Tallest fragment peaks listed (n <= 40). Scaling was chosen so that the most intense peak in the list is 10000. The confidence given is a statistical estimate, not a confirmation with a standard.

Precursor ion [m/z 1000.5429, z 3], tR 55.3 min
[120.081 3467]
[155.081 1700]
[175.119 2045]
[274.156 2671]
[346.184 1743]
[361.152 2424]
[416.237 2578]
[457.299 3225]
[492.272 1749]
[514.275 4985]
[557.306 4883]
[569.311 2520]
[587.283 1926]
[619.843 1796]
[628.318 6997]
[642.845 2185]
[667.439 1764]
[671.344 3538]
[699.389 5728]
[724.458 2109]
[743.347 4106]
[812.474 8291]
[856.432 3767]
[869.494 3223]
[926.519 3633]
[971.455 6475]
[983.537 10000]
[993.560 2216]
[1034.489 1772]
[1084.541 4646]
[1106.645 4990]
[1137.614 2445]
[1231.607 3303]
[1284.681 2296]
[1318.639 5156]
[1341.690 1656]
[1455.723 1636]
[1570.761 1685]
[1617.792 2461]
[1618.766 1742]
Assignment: [+229.1629]-QVPLGPDGLPLLDGGPPLGSFADGPLDR
Posterior probability: 90%
Elemental formula: C133[13C]4H216N33[15N]O41; Monoisotopic mass: 2998.5967 Da; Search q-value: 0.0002
Ions assigned: [(120.08, "immonium F"), (175.12, "y1"), (457.30, "b2"), (557.31, "y5"), (667.44, "b4"), (671.34, "y13^2+"), (724.46, "b5"), (993.56, "b8"), (1034.49, "y10"), (1106.65, "b9"), (1341.69, "y13"), (1455.72, "y15"), (1570.76, "y16")]
Likely co-fragmented peptide: [+229.1629]-GEPSVIGGGPGFVADLSFLDLDNPAGNR [z=3] - y3 346.18, b2 416.24, y5 514.28, y6 628.32, b5 699.39, y7 743.35, b6 812.47, y8 856.43, b7 869.49, b8 926.52, y9 971.46, b9 983.54, y10 1084.54, b11 1137.61, y11 1231.61, b12 1284.68, y12 1318.64, y15 1617.79

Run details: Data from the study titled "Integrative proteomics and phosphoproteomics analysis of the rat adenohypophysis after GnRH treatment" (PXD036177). In terms of species, the sample is from Rattus norvegicus. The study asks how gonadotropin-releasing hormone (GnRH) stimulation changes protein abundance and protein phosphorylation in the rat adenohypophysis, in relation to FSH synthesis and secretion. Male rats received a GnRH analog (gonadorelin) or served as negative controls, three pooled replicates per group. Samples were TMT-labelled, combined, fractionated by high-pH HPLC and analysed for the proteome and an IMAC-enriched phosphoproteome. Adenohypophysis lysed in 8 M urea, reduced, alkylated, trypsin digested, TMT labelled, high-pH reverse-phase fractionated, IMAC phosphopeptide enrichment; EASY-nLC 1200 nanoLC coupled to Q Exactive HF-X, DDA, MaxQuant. Recorded for this sample: material: adenohypophysis; multiplexed conditions: negative control and GnRH (gonadorelin) treated. The protease here was trypsin. The experiment used HCD for fragmentation.